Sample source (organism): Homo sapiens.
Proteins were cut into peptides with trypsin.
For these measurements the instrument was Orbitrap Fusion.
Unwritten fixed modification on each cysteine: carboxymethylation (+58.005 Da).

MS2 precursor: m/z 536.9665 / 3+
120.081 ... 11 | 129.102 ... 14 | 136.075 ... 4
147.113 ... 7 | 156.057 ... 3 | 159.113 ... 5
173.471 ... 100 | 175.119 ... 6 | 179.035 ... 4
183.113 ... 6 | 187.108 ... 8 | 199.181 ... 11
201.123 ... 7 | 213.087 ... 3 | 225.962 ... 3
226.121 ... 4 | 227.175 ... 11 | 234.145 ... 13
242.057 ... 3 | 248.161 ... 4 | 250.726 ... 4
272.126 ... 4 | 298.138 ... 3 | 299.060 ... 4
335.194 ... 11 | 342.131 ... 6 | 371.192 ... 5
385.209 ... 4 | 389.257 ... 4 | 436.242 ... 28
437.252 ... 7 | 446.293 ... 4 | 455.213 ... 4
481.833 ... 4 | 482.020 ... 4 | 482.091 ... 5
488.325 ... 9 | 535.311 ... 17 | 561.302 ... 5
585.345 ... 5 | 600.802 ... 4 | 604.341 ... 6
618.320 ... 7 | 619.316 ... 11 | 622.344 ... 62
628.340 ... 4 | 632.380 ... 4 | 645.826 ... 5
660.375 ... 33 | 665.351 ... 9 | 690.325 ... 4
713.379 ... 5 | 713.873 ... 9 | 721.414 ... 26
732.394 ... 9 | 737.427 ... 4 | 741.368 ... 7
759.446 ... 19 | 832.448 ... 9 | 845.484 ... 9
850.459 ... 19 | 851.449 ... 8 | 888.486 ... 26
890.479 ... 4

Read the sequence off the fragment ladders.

The precursor ion at m/z 536.9665 carries charge 3+, so its neutral mass is 1607.878 Da.

For the y series, read from the C-terminus and start from water plus a proton (19.018):
y1 147.113: +128.095 = K
y2 234.145: +87.032 = S
y3 335.194: +101.049 = T
y4 436.242: +101.048 = T
y5 535.311: +99.069 = V
y6 622.344: +87.033 = S
y7 721.414: +99.070 = V
y8 850.459: +129.045 = E
From the last y ion to the whole peptide (MH+): 758.43 = a stretch of undetermined residues

We read the b series from the N-terminus, starting from a proton (1.007):
b? 389.257: +388.250 = a stretch of undetermined residues
b? 488.325: +99.068 = V
b? 660.375: +172.050 = a gap (could be D + G, in either order)
b? 759.446: +99.071 = V
b? 888.486: +129.040 = E

The steps fix (388.250 Da)V(172.050 Da)VEVSVTTSK, where a mass stands for residues that they leave open.

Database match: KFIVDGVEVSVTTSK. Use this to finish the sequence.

- KFI: calculated 388.247, observed 388.250
- DG: calculated 172.048, observed 172.050
The whole peptide comes to 1607.877 Da, against 1607.878 measured.

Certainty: confident
Fragment annotation:
147.113	y1
234.145	y2
335.194	y3
436.242	y4
535.311	y5
622.344	y6
721.414	y7
850.459	y8
389.257	b3
488.325	b4
660.375	b6
759.446	b7
888.486	b8
129.102	y1-H2O
832.448	y8-H2O
732.394	y14-NH3^2
585.345	b5-H2O
632.380	a6
159.113	int. VS-CO
183.113	int. VT-H2O
187.108	int. VS
201.123	int. VT
272.126	int. VDG
371.192	int. VDGV
385.209	int. IVDG
120.081	imm F